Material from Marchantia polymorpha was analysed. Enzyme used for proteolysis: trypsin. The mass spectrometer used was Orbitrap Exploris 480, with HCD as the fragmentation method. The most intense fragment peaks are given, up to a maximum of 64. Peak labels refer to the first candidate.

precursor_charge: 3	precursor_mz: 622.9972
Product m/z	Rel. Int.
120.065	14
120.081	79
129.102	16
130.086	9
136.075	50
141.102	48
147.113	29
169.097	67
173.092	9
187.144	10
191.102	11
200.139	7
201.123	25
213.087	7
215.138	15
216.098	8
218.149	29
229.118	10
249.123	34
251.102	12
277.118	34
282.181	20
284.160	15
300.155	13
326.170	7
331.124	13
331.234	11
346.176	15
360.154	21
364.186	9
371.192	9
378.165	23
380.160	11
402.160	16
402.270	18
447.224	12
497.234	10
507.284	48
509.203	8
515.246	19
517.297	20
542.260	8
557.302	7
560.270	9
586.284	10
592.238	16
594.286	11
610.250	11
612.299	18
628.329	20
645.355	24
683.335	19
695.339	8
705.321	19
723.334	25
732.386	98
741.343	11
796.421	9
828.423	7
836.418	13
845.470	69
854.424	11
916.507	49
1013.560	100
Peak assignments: {"147.113": "y1", "218.149": "y2", "331.234": "y3", "402.270": "y4", "517.297": "y5", "645.355": "y6", "732.386": "y7", "845.470": "y8", "916.507": "y9", "1013.560": "y10", "507.284": "y10++", "277.118": "b2", "378.165": "b3", "741.343": "b6", "854.424": "b7", "129.102": "y1-H2O", "130.086": "y1-NH3", "200.139": "y2-H2O", "201.123": "y2-NH3", "628.329": "y6-NH3", "360.154": "b3-H2O", "560.270": "b5-H2O", "723.334": "b6-H2O", "836.418": "b7-H2O", "249.123": "a2", "141.102": "internal PA-CO", "169.097": "internal PA", "187.144": "internal TL-CO", "215.138": "internal TL", "216.098": "internal SQ", "251.102": "internal SY", "282.181": "internal LPA", "300.155": "internal DAL", "331.124": "internal SQD", "346.176": "internal LSY-H2O", "364.186": "internal LSY", "371.192": "internal DALA", "402.160": "internal SQDA", "612.299": "internal PALSQD", "120.081": "immonium F", "136.075": "immonium Y"}
Assignment: FETLSYLPALSQDALAK
Confidence: 99%
PTMs: none
Elemental formula: C86H135N19O27
Precursor mass error: -4.1 ppm
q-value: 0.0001
Precursor neutral mass: 1865.970 Da